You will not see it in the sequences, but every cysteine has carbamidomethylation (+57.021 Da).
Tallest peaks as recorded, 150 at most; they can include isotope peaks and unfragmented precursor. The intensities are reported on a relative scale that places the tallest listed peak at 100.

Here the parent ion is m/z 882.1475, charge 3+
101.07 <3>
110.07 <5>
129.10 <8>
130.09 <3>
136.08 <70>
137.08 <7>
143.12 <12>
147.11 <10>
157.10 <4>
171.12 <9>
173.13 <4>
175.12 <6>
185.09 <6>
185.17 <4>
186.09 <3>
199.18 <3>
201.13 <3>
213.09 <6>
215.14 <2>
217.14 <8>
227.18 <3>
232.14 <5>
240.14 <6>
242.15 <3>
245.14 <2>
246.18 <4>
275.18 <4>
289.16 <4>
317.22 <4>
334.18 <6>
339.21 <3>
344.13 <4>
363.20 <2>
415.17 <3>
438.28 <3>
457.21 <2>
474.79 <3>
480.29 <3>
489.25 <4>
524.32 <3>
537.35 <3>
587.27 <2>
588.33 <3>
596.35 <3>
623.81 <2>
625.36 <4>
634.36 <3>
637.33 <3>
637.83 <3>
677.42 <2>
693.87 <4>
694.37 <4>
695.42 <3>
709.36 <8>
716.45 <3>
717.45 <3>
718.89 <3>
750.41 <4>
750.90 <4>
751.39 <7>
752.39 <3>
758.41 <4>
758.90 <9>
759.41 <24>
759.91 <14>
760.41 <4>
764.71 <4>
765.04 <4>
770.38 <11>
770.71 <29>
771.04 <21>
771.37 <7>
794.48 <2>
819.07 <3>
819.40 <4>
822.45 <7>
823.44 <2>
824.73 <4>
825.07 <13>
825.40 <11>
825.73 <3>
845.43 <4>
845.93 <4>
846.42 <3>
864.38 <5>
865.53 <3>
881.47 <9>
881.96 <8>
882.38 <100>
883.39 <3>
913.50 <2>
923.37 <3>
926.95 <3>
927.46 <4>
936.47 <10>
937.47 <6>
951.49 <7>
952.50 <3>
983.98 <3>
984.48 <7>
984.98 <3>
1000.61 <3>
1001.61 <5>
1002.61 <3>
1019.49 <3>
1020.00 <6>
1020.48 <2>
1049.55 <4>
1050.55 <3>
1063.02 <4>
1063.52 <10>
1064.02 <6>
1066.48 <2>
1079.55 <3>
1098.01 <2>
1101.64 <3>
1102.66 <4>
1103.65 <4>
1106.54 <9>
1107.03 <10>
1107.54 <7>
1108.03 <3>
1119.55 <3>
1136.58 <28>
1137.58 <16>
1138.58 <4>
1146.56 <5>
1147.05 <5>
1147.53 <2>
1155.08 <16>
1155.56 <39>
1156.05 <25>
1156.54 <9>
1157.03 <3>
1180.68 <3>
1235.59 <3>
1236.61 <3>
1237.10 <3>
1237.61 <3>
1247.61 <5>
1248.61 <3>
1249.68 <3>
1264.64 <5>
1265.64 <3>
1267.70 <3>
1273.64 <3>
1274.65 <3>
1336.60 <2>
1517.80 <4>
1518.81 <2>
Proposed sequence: EKPQIVVATVDSLQGQEINDYAVK
Confidence: almost certain, 99%
Formula: C116H190N30O40 | Mass error: +17.0 ppm | Matched intensity: 27% | Neutral mass: 2643.421 Da
Ions assigned:
  101.07 imm Q
  129.10 y(1)-H2O
  130.09 y(1)-NH3
  136.08 imm Y
  137.08 imm Y M+1
  147.11 y(1)
  240.14 b(2)-H2O
  246.18 y(2)
  289.16 y(5)-H2O^2+
  317.22 y(3)
  334.18 int. YAV
  339.21 b(6)-H2O^2+
  438.28 int. PQIV
  474.79 b(9)-H2O^2+
  480.29 y(4)
  524.32 b(10)-H2O^2+
  537.35 int. PQIVV
  596.35 b(5)
  623.81 y(11)-H2O^2+
  625.36 b(12)-H2O^2+
  634.36 b(12)^2+
  677.42 b(6)-H2O
  695.42 b(6)
  709.36 y(6)
  794.48 b(7)
  822.45 y(7)
  865.53 b(8)
  951.49 y(8)
  952.50 y(8) M+1
  1079.55 y(9)
  1119.55 y(10)-NH3
  1136.58 y(10)
  1137.58 y(10) M+1
  1138.58 y(10) M+2
  1180.68 b(11)
  1247.61 y(11)-NH3
  1248.61 y(11)-NH3 M+1
  1249.68 b(12)-H2O
  1264.64 y(11)
  1265.64 y(11) M+1
  1267.70 b(12)

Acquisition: Sample conditions: material: bacterial cells; medium: meat simulation medium; time: exponential growth phase. The proteins had been digested by trypsin. MS instrument: Q Exactive HF-X | fragmentation: HCD.